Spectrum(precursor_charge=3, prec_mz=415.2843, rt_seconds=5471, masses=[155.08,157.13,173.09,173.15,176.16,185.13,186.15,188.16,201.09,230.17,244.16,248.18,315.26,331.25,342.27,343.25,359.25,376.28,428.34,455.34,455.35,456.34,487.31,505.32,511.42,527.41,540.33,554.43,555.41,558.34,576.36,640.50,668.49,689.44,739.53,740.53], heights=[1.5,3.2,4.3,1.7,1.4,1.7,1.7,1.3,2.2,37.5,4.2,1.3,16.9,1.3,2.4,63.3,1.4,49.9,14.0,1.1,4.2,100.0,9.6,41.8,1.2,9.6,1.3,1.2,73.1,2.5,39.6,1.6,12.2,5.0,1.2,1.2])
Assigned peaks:
| m/z | ion |
|---|---|
| 376.28 | y1 |
| 505.32 | y2 |
| 576.36 | y3 |
| 689.44 | y4 |
| 343.25 | b1 |
| 456.34 | b2 |
| 555.41 | b3 |
| 668.49 | b4 |
| 739.53 | b5 |
| 359.25 | y1-17 |
| 487.31 | y2-18 |
| 244.16 | y2-18^2+ |
| 558.34 | y3-18 |
| 315.26 | a1 |
| 428.34 | a2 |
| 527.41 | a3 |
| 640.50 | a4 |
| 157.13 | LA-28 internal |
| 173.09 | AE-28 internal |
| 185.13 | LA internal |
| 201.09 | AE internal |
| 230.17 | intact tag |
Possible identities: {"[TMT6plex]-LLVLAEK[TMT6plex]": 0.70, "another sequence or form": 0.30}

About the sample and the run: Organism: Drosophila melanogaster. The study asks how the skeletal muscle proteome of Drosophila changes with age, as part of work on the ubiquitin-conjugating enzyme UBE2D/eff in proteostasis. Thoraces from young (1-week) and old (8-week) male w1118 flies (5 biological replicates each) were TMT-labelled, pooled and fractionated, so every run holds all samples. Conditions of this sample: run type: fraction series; strain: w1118; material: thorax (skeletal muscle), male; mixed conditions: age 1 week and 8 weeks; fraction: 13. Digest: trypsin. Fragmentation: HCD; instrument: Orbitrap Fusion.